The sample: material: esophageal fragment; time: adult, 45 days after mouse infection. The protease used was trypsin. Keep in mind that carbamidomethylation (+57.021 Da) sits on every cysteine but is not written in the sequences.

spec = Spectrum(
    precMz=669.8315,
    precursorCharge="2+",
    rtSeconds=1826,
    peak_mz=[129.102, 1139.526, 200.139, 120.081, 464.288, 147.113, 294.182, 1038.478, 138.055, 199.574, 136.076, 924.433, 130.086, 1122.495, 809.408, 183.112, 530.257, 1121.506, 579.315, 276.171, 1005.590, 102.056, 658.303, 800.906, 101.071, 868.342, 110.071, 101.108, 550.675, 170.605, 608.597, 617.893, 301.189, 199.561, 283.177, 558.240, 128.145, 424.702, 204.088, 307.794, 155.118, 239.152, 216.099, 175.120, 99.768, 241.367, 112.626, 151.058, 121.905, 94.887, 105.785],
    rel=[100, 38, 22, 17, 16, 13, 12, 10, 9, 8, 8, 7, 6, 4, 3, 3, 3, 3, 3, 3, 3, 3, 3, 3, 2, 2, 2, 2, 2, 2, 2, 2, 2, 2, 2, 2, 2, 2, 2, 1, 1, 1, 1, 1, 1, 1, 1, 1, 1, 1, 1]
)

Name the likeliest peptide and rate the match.
AKTNDETDGLFK, very high, 99%

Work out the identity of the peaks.
129.102 y1-18 | 1139.526 y10 | 200.139 b2 | 120.081 F immonium | 464.288 y4 | 147.113 y1 | 294.182 y2 | 1038.478 y9 | 924.433 y8 | 130.086 y1-17 | 1122.495 y10-17 | 809.408 y7 | 183.112 b2-17 | 530.257 b5 | 1121.506 y10-18 | 579.315 y5 | 276.171 y2-18 | 102.056 E immonium | 101.108 K immonium | 301.189 b3 | 283.177 b3-18 | 216.099 int TN

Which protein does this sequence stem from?
Dihydrolipoyl dehydrogenase (G4VCN8), residues 416 to 427.